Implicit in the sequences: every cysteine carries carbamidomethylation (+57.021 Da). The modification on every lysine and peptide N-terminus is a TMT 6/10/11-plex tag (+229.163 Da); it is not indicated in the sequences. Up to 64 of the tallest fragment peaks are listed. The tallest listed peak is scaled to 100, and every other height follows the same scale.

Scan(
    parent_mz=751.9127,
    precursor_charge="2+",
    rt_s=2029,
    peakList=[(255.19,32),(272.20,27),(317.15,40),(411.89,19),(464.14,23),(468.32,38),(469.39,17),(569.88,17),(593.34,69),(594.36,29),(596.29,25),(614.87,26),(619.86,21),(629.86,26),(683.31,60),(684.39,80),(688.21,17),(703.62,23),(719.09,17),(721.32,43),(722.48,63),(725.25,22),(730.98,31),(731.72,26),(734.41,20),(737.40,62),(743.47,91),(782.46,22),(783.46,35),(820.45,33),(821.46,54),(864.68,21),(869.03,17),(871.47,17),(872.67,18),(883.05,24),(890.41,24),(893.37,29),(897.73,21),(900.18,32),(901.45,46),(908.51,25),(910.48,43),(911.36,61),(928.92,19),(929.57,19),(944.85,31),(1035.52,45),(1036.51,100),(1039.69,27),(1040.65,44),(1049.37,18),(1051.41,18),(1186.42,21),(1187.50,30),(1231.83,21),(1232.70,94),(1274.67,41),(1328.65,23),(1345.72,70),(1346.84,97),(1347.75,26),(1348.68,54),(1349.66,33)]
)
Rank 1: SFEQVSGAPVPR
Certainty: confident, 99%
Also possible: nothing close
Mods: only the fixed ones; Matched intensity: 25%; Bond coverage: 9 of 11; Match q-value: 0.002; Organism: Mus musculus; Neutral mass: 1501.811 Da; Order taken from the database: G7-A8, P9-V10
Fragment ions:
  272.20 y2
  317.15 b1
  464.14 b2
  468.32 y4
  593.34 b3
  594.36 b3 M+1
  596.29 y6
  683.31 y7
  721.32 b4
  782.46 y8
  820.45 b5
  890.41 b6-17
  893.37 y9-17
  910.48 y9
  1035.52 b8
  1328.65 b11

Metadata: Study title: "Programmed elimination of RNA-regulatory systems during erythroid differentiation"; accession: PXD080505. The study covers Homo sapiens and Mus musculus. The study asks how the CTLH (GID) ubiquitin ligase complex, directed by YPEL5, eliminates RNA-regulatory proteins during late erythropoiesis. These runs are the 12 basic reversed-phase fractions of one TMT-multiplexed proteomics experiment on sorted blood reticulocytes, apparently comparing mice deficient in UBE2H or MAEA (CTLH pathway components) with controls. Sample conditions: material: sorted blood reticulocytes; method: TMT multiplexed, SPS-MS3 with FAIMS; fraction: BPRP fraction 03. Protein digestion was performed with trypsin. Fragmentation | CID. Fragment tolerance: 0.5 m/z.